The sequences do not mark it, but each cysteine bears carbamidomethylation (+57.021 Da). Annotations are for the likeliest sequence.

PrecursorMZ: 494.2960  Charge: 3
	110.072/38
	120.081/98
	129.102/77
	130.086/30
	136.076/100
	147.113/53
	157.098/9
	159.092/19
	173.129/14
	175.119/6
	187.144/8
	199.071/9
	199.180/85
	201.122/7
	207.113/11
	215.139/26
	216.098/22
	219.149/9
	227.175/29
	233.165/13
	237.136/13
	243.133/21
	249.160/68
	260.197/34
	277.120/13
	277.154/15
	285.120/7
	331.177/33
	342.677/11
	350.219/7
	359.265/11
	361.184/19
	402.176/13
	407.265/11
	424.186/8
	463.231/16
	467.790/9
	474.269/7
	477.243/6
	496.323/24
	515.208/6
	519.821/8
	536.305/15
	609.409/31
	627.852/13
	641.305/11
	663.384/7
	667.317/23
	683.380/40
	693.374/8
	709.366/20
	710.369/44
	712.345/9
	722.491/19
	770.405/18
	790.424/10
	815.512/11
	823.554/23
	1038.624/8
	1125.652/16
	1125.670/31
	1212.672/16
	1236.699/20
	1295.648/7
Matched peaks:
y1 147.113
y2 260.197
y3 359.265
y4 496.323
y5 609.409
y6 722.491
y9 1038.624
y9^2 519.821
y10 1125.670
y11^2 627.852
b2 227.175
y1-H2O 129.102
y1-NH3 130.086
y8-NH3^2 467.790
y11-H2O 1236.699
b6-NH3 641.305
a2 199.180
int(LHV) 350.219
immonium H 110.072
Plausible peptides:
1. ILESSQTLLHVLK [99%]
Molecular formula: C67H117N17O20
Theoretical neutral mass: 1479.8661 Da
Explained intensity: 38%
Cleavages seen: 9 of 12
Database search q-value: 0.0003
Protein match: Sjoegren syndrome nuclear autoantigen 1 homolog (NEMVEDRAFT_v1g90789, A7RRH4)
Location: 85-97
Protein's organism: Nematostella vectensis
Order taken from the database: S5-T7

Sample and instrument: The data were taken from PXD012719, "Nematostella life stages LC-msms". Sample origin: Nematostella vectensis. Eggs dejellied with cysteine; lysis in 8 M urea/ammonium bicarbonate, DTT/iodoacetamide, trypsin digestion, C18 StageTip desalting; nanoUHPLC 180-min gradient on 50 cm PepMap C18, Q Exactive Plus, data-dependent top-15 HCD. Peptides were generated by digestion with trypsin. These are deconvoluted peaks, so an ion of higher charge, the precursor included, can appear at its 1+ m/z.